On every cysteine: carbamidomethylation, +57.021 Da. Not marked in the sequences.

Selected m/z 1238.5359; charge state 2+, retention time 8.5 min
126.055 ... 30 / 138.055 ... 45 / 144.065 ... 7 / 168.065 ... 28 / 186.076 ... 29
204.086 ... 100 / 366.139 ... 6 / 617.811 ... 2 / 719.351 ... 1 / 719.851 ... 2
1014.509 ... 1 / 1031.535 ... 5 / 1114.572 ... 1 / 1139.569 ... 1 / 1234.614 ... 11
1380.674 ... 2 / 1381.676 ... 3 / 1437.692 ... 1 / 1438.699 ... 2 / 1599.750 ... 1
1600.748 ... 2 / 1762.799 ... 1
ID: unassigned
Precursor neutral mass: 2475.057 Da

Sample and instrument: Source organism: Homo sapiens. The sample: strain: HEK293T; material: cell lysate; extract: anti-FLAG immunoprecipitate, 3×FLAG peptide eluate; time: 48 h after transfection. enzyme=trypsin. The peptide ions were fragmented by HCD; the mass spectrometer was Q Exactive HF.